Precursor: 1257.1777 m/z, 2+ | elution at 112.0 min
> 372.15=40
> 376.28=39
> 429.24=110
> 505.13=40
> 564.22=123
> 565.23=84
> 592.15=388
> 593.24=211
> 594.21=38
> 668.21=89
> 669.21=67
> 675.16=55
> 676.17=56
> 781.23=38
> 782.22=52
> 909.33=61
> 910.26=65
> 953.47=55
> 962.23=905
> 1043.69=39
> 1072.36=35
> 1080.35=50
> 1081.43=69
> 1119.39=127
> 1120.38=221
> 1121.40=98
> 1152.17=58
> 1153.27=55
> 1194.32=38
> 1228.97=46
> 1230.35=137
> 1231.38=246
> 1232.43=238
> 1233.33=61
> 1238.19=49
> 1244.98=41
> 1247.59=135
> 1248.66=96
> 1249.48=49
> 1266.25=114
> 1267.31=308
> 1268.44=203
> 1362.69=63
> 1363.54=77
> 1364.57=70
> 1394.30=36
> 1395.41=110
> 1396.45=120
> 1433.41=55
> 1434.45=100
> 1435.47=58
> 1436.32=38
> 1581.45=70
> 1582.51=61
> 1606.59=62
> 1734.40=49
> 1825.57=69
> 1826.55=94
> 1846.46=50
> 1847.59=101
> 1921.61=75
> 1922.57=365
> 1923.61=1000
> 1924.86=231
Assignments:
376.28  y1+ +K[TMT6plex]
505.13  y2+ +E
668.21  y3+ +Y
781.23  y4+ +I
909.33  y5+ +Q
1119.39  y7+ +PI
1247.59  y8+ +Q
1362.69  y9+ +D
372.15  b2+ +[TMT6plex]-AA
429.24  b3+ +G
592.15  b4+ +Y
1080.35  b8+
1266.25  b10+ +AD
564.22  a4+
1248.66  y8+ M+1
Top hit: [TMT6plex]-AAGYPPFFADQPIQIYEK[TMT6plex]
Match confidence: very strong, 99%
Modified residues: a TMT 6/10/11-plex tag on the N-terminus and a TMT 6/10/11-plex tag on K18
Mass error: +0.0 ppm
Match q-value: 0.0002
Peptide ends: one end was not made by the enzyme
Stretches of unproven order: A1-A2, P5-F8, P12-I13

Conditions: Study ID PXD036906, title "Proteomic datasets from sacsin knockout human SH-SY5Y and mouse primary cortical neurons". The sample comes from Mus musculus. Digestion was done with trypsin. MS2 fragmentation method: CID. Low-resolution MS/MS; allow 0.5 m/z on fragment masses.